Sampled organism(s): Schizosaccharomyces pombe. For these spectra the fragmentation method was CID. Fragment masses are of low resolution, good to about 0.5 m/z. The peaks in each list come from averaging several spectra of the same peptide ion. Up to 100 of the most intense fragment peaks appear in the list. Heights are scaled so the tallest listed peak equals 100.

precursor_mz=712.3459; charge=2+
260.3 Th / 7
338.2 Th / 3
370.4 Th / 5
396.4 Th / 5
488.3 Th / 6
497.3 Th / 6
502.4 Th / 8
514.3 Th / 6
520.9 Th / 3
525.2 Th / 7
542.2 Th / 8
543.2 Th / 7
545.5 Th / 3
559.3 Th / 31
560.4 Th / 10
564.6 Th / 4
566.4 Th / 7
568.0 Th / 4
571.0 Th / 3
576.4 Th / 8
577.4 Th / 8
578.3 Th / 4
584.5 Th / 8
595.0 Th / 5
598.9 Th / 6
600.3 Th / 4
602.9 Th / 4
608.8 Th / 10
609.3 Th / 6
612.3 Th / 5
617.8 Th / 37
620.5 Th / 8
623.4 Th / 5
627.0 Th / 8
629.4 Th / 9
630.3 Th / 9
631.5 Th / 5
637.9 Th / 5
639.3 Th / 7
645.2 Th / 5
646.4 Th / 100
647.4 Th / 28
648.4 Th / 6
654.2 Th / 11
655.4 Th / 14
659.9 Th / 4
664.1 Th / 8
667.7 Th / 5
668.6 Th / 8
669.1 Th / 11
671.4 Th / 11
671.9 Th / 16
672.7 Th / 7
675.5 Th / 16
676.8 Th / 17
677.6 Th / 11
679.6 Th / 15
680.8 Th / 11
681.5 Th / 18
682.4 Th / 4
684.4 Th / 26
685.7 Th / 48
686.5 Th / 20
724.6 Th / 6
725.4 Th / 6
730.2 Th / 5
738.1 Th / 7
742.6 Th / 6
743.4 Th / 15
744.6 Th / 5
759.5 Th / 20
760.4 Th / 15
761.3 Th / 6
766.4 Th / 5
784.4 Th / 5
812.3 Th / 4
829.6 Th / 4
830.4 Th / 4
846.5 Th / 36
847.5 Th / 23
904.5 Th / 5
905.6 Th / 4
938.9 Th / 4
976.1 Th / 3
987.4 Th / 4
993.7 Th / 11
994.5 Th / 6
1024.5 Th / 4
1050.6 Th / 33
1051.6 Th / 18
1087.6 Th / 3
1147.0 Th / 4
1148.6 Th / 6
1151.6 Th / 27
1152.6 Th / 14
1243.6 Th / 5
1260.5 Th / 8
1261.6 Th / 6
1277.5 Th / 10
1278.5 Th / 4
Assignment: NGTTGM(ox)SLSGNQIK - 99%
Modified residues: oxidation on M6
Chemical formula: C56H98N18O23S
Calculated monoisotopic mass: 1422.6773 Da
Intensity explained: 41%
Backbone bonds with an ion: 12 of 13
From protein: U1 small nuclear ribonucleoprotein usp102 (usp102, O74968)
Position in protein: 228-241
Fragment matches: 260.3 is y2, 497.3 is y9^2+, 502.4 is y4, 559.3 is y5, 560.4 is y5 isotope, 576.4 is y11^2+, 578.3 is b6, 627.0 is y12^2+, 629.4 is y6-17, 646.4 is y6, 647.4 is y6 isotope, 655.4 is y13^2+, 759.5 is y7, 846.5 is y8, 847.5 is y8 isotope, 904.5 is b10-18, 1050.6 is y10, 1051.6 is y10 isotope, 1151.6 is y11, 1152.6 is y11 isotope, 1260.5 is b13-17, 1261.6 is b13-17 isotope, 1277.5 is b13, 1278.5 is b13 isotope